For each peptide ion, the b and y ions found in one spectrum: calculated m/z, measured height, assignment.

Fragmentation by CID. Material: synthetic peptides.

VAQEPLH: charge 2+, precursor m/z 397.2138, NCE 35
- 156.077;50 "y1"
- 171.113;440 "b2"
- 269.161;30 "y2"
- 299.171;200 "b3"
- 312.161;1000 "y5^2"
- 347.680;170 "y6^2"
- 366.214;360 "y3"
- 428.214;120 "b4"
- 495.256;440 "y4"
- 525.267;10 "b5"
- 623.315;960 "y5"
- 638.351;40 "b6"
- 694.352;190 "y6"

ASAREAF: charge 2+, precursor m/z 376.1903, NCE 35
- 159.076;170 "b2"
- 166.086;680 "y1"
- 237.123;80 "y2"
- 293.651;110 "b6^2"
- 297.156;20 "y5^2"
- 340.672;140 "y6^2"
- 366.166;210 "y3"
- 386.215;60 "b4"
- 515.257;100 "b5"
- 522.267;80 "y4"
- 586.294;1000 "b6"
- 593.304;570 "y5"
- 680.336;100 "y6"

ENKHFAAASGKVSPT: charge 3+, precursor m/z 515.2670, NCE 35
- 217.118;175 "y2"
- 304.150;50 "y3"
- 328.661;75 "b5^2"
- 338.187;50 "y7^2"
- 364.180;75 "b6^2"
- 373.706;25 "y8^2"
- 399.698;75 "b7^2"
- 403.219;50 "y4"
- 435.217;225 "b8^2"
- 478.733;75 "b9^2"
- 509.247;1000 "b4"
- 531.314;25 "y5"
- 586.807;25 "y12^2"
- 588.335;375 "y6"
- 620.825;50 "b12^2"
- 650.854;50 "y13^2"
- 656.315;125 "b5"
- 664.341;275 "b13^2"
- 675.367;650 "y7"
- 727.352;25 "b6"
- 746.404;350 "y8"
- 817.441;300 "y9"
- 888.479;25 "y10"

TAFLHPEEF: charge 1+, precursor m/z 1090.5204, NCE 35
- 433.245;20 "b4"
- 521.224;140 "y4"
- 570.303;1000 "b5"
- 658.283;130 "y5"
- 667.356;40 "b6"
- 771.367;80 "y6"
- 796.399;110 "b7"
- 918.436;140 "y7"
- 925.441;540 "b8"
- 989.473;20 "y8"

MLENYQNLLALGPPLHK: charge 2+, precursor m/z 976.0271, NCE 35
- 284.172;20 "y2"
- 374.174;20 "b3"
- 397.256;20 "y3"
- 416.756;10 "y8^2"
- 488.217;20 "b4"
- 494.309;60 "y4"
- 591.361;490 "y5"
- 648.383;1000 "y6"
- 651.281;100 "b5"
- 732.422;50 "y13^2"
- 761.467;460 "y7"
- 779.339;50 "b6"
- 789.444;170 "y14^2"
- 832.504;640 "y8"
- 853.965;160 "y15^2"
- 893.382;50 "b7"
- 902.974;40 "b16^2"
- 910.507;20 "y16^2"
- 945.588;420 "y9"
- 1006.466;90 "b8"
- 1058.672;150 "y10"
- 1119.550;120 "b9"
- 1172.715;290 "y11"
- 1190.587;190 "b10"
- 1300.774;190 "y12"
- 1303.672;270 "b11"
- 1360.693;170 "b12"
- 1463.837;60 "y13"
- 1577.880;30 "y14"